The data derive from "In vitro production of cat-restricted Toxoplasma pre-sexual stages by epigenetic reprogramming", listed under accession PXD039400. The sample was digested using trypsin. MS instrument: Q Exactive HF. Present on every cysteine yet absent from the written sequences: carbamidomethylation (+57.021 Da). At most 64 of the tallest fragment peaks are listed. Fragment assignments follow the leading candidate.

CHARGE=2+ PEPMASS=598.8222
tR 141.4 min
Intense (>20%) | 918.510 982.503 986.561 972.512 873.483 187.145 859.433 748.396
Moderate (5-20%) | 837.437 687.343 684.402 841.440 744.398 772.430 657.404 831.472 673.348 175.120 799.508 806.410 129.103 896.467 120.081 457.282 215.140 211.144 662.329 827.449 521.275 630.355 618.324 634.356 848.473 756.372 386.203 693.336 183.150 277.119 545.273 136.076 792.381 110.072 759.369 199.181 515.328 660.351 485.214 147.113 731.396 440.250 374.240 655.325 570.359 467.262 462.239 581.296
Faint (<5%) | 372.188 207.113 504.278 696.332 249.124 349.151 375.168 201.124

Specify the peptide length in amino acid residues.
10 residues.

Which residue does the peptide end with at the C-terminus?
K (lysine).

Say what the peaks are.
147.11 y1
374.24 y3
521.28 y4
634.36 y5
748.40 y6
982.50 y8
215.14 b2
129.10 y1-H2O
570.36 y5-CH4SO
684.40 y6-CH4SO
831.47 y7-CH4SO
918.51 y8-CH4SO
545.27 b5-H2O
187.15 a2
349.15 internal-SFN
375.17 internal-NLM[Oxidation]
120.08 F immonium

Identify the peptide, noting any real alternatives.
TLSFNLM[Oxidation]LNK
Match confidence: near certain, 99%

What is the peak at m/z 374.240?
Peak m/z 374.240 -> y3: the last 3 residues (LNK), charge 1+.